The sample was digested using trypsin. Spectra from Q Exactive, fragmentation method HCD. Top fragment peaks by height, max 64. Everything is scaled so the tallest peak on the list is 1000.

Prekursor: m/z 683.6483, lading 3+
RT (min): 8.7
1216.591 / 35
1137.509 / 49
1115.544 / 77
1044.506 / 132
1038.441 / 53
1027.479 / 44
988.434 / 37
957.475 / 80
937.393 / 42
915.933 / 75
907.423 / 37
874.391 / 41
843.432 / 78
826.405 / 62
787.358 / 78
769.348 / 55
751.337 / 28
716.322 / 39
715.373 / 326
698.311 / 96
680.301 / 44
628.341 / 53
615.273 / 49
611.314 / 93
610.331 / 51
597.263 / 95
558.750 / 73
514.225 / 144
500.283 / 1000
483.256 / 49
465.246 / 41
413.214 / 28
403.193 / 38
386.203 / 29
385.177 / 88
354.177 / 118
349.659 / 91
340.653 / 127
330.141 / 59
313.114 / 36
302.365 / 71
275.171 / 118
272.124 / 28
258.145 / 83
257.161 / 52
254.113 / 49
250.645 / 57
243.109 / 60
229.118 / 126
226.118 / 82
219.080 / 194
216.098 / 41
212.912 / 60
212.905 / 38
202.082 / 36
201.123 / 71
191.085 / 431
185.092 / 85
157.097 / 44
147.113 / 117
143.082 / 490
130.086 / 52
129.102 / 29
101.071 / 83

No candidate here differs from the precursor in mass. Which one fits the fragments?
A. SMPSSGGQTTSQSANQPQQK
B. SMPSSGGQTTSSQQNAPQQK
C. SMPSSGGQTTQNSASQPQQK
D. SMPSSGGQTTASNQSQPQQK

D
b and y ions with a match: 9 for A, 8 for B, 10 for C and 13 for D.

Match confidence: confident, 99%
Annotated peaks:
y4 500.283
a2 191.085
y6 715.373
b2 219.080
int. PSSGGQ 514.225
y9 1044.506
y2 275.171
int. QPQ 354.177
y1 147.113
y5-NH3 611.314
int. PS 185.092
y2-NH3 258.145
Q immonium 101.071
int. QP 226.118
y8 957.475
y7 843.432
y10 1115.544
y18(2+) 915.933
y7-NH3 826.405
int. NQ 243.109
int. SNQ 330.141
y4(2+) 250.645
y5 628.341
y1-NH3 130.086
y2-H2O 257.161
int. PSS-H2O 254.113
y4-NH3 483.256
y9-NH3 1027.479
int. PS-CO 157.097
int. QS 216.098
y18-NH3(2+) 907.423
int. SN 202.082
y11 1216.591
y3-NH3 386.203
y1-H2O 129.102
y7-H2O(2+) 413.214
int. PSS 272.124